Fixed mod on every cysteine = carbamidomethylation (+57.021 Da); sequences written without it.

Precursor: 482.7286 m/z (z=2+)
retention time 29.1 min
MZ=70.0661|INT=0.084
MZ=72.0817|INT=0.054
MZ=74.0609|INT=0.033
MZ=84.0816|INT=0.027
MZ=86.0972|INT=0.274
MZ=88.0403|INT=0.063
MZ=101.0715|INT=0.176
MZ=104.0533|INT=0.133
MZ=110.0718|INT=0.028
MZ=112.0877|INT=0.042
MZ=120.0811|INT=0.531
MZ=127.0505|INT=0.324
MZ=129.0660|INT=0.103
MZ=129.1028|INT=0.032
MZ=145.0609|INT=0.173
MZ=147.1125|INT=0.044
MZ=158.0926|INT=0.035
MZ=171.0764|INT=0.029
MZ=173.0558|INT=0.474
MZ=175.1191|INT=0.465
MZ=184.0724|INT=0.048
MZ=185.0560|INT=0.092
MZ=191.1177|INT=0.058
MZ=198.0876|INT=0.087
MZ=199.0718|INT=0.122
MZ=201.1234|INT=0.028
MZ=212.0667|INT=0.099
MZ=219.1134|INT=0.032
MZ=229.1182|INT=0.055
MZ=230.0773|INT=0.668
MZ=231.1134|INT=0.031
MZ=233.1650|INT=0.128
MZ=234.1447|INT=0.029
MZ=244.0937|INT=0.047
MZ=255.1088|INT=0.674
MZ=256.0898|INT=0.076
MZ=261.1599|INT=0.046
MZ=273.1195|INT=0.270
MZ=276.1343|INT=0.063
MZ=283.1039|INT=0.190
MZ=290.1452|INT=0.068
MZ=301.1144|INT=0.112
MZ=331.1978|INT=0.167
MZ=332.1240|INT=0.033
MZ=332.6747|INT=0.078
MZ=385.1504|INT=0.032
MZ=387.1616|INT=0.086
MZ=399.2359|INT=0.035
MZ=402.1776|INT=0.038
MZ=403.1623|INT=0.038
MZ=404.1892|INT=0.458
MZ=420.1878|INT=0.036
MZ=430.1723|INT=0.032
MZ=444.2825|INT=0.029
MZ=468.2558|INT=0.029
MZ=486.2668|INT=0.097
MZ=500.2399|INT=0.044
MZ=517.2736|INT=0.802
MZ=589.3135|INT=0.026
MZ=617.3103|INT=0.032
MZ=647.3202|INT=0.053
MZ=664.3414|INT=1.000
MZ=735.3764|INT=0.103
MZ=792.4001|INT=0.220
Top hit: GDGAFLNDR
Estimated confidence: high, 99%
Elemental formula: C40H61N13O15; Theoretical neutral mass: 963.4410 Da; Precursor mass error: +1.7 ppm; Cleavages seen: 7 of 8; Protein match: Inositol-1-monophosphatase (Pden_0707, A1AZX5); Protein's organism: Paracoccus denitrificans
Fragment ions: imm L/I (86.0972), imm D (88.0403), internal GA-CO (101.0715), imm R-NH3 (112.0877), imm F (120.0811), internal GA (129.0660), a(2) (145.0609), y(1)-NH3 (158.0926), b(2) (173.0558), y(1) (175.1191), internal AF-CO (191.1177), b(3)-H2O (212.0667), internal AF (219.1134), b(3) (230.0773), internal FL-CO (233.1650), internal DGA (244.0937), internal FL (261.1599), y(2)-NH3 (273.1195), internal GAF (276.1343), b(4)-H2O (283.1039), y(2) (290.1452), b(4) (301.1144), y(5)(2+) (332.6747), y(3)-NH3 (387.1616), y(3) (404.1892), b(5)-H2O (430.1723), y(4) (517.2736), y(5)-NH3 (647.3202), y(5) (664.3414), y(6) (735.3764), y(7) (792.4001)
Probable co-eluting peptide: RLESMGDTDIPSK, charge 3, m/z 483.57; its peaks: y(1) (147.1125), y(2) (234.1447), y(3) (331.1978), b(3) (399.2359), y(4) (444.2825), b(4) (486.2668), b(5) (617.3103)

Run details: The material is from Paracoccus denitrificans PD1222. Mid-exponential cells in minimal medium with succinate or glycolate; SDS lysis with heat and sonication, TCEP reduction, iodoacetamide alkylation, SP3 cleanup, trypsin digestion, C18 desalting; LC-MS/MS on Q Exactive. Sample conditions: strain: PD1222; material: cells; time: mid-exponential phase; extract: SDS lysate, tryptic peptides (SP3). The peptides come from proteins digested with trypsin. What were the spectra measured on? Q Exactive.